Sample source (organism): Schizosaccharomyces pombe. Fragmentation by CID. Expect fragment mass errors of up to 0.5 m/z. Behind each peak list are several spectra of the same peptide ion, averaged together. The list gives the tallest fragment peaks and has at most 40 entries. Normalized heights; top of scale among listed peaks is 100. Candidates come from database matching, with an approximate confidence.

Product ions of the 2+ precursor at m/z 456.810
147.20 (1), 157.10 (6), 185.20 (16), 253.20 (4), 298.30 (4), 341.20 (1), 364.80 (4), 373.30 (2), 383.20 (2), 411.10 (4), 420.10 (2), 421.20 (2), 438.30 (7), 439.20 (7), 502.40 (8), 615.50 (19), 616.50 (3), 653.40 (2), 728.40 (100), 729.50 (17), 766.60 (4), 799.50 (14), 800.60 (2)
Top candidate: IALLELLK [secure, 99%]
Modified residues: none | Molecular formula: C44H81N9O11 | Calculated mass: 911.6056 Da | Intensity explained: 88% | Backbone bonds with an ion: 7 of 7 | Residues the ladder does not order: none
Peak assignments:
728.40 → y6
615.50 → y5
729.50 → y6 iso1
185.20 → b2
799.50 → y7
502.40 → y4
157.10 → a2
364.80 → y6++
298.30 → b3
766.60 → b7
616.50 → y5 iso1
800.60 → y7 iso1
653.40 → b6
373.30 → y3
147.20 → y1